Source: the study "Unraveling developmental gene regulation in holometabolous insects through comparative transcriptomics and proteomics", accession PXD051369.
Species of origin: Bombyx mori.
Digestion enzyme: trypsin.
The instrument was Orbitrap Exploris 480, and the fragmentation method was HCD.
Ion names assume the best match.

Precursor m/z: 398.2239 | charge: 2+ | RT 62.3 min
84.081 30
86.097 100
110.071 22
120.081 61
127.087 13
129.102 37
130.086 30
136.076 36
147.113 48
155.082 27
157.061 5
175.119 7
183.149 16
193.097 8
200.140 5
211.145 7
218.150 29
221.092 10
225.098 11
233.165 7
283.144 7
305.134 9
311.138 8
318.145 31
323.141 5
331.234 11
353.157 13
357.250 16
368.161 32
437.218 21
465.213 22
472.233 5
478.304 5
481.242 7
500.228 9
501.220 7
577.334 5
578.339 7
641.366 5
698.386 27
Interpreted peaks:
147.113  y1
218.150  y2
331.234  y3
478.304  y4
641.366  y5
698.386  y6
155.082  b2
318.145  b3
465.213  b4
129.102  y1-H2O
130.086  y1-NH3
200.140  y2-H2O
127.087  a2
437.218  a4
193.097  internal-GY-CO
221.092  internal-GY
283.144  internal-YF-CO
311.138  internal-YF
368.161  internal-GYF
481.242  internal-GYFI
84.081  immonium K-NH3
86.097  immonium L/I
120.081  immonium F
136.076  immonium Y
Assignment: PGYFIAK (prob. 0.99)
Matched intensity: 80%
Backbone bonds with an ion: 6 of 6
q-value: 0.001
Source protein: Alpha-1,4 glucan phosphorylase (100144545, B2CMB5)
Residues: 611-617
Organism: Bombyx mori
Observed mass: 794.433 Da
Residues the ladder does not order: none